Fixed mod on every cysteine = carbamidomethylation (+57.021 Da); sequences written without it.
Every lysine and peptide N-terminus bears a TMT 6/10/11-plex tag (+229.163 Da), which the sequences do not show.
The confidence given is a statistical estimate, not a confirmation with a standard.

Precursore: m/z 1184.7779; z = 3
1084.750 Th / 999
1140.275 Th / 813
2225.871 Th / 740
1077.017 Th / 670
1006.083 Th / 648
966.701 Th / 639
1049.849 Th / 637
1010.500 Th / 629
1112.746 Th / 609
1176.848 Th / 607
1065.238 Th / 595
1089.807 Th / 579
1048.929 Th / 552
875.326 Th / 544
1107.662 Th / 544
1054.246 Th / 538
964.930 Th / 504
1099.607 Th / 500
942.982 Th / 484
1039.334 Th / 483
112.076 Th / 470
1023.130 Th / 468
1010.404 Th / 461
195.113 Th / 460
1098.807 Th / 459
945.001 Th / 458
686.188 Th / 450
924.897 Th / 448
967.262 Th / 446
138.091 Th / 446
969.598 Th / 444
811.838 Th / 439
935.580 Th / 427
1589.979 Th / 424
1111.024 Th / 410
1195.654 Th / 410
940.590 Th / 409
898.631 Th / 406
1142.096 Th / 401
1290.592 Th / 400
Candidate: unassigned
Measured neutral mass: 3551.312 Da

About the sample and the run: Sampled organism(s): Homo sapiens. Proteolysis was carried out with trypsin. Run on Q Exactive HF-X. Where isotope peaks gave a fragment's charge, it was converted to its singly charged m/z.